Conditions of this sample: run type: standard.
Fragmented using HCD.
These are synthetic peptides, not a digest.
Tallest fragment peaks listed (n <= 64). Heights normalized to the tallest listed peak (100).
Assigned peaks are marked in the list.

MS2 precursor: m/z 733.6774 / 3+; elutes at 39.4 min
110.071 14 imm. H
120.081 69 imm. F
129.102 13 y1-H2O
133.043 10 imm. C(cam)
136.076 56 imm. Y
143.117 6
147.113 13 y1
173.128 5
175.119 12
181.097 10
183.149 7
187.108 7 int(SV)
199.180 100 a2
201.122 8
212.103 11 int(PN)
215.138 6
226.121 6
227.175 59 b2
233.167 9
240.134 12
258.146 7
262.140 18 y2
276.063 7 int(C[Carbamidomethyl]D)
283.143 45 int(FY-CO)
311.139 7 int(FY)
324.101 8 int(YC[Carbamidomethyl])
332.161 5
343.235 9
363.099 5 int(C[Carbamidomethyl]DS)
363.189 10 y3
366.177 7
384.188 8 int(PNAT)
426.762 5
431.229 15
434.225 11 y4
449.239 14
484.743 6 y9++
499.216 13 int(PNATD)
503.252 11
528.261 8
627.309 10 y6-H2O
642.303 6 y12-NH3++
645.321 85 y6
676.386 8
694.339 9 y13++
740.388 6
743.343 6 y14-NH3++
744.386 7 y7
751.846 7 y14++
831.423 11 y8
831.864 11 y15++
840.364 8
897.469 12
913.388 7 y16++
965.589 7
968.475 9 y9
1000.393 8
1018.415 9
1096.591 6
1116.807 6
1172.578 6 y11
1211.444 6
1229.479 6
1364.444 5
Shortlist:
1. LLFYC[Carbamidomethyl]DSQGFHSVPNATDK | confident
Modifications: carbamidomethylation on C5
Elemental formula: C98H143N25O31S
Calculated mass: 2198.0103 Da
Precursor error: +0.1 ppm
Matched intensity: 73%
Bond coverage: 14 of 18
Observed mass: 2198.010 Da